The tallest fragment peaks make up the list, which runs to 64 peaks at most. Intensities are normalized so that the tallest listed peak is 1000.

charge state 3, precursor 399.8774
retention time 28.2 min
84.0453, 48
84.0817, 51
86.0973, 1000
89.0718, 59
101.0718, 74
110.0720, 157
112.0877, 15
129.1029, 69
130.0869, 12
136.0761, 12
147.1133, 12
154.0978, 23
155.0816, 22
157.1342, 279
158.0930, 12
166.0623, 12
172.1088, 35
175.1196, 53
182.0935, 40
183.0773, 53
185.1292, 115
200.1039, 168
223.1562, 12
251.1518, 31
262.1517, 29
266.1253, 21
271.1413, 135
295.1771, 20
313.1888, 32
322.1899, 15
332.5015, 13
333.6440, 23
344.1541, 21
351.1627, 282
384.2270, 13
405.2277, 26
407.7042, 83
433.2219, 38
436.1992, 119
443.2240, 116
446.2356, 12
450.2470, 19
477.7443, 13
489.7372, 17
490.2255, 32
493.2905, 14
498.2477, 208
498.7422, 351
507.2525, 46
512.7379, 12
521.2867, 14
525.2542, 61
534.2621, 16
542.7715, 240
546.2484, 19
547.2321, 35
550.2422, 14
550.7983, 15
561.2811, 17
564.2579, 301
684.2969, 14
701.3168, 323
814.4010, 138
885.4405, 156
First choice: LAQALHQC(+71.04)SR
Probability correct: 75%
Alternative assignments: none found
Neutral mass: 1196.610 Da
Assigned peaks:
m/z 175.1196: y1
m/z 262.1517: y2
m/z 436.1992: y3
m/z 564.2579: y4
m/z 701.3168: y5
m/z 351.1627: y5^2
m/z 814.4010: y6
m/z 407.7042: y6^2
m/z 885.4405: y7
m/z 443.2240: y7^2
m/z 507.2525: y8^2
m/z 542.7715: y9^2
m/z 185.1292: b2
m/z 313.1888: b3
m/z 384.2270: b4
m/z 158.0930: y1-NH3
m/z 546.2484: y4-H2O
m/z 547.2321: y4-NH3
m/z 684.2969: y5-NH3
m/z 498.2477: y8-H2O^2
m/z 498.7422: y8-NH3^2
m/z 534.2621: y9-NH3^2
m/z 295.1771: b3-H2O
m/z 157.1342: a2
m/z 172.1088: internal AQ-CO
m/z 200.1039: internal AQ
m/z 223.1562: internal LH-CO
m/z 251.1518: internal LH
m/z 266.1253: internal HQ
m/z 271.1413: internal AQA
m/z 322.1899: internal ALH
m/z 450.2470: internal QALH
m/z 84.0453: imm Q-NH3
m/z 86.0973: imm L/I
m/z 101.0718: imm Q
m/z 110.0720: imm H
m/z 112.0877: imm R-NH3

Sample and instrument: The material is from Homo sapiens. The study asks how tyrosine phosphorylation of RIPK1 regulates TNF-induced cell death and inflammation. For the proteomics part, Flag-tagged human RIPK1 was overexpressed in HEK293T cells and immunoprecipitated to identify associated proteins, including candidate kinases, by LC-MS/MS of excised gel bands. Recorded for this sample: strain: HEK293T; material: cells; genotype: overexpression of Flag-tagged human RIPK1; treatment: anti-Flag pull-down of Flag-RIPK1; extract: anti-Flag immunoprecipitate, in-gel tryptic digest. The digestion used trypsin. The mass spectrometer used was Orbitrap Fusion, with HCD as the fragmentation method.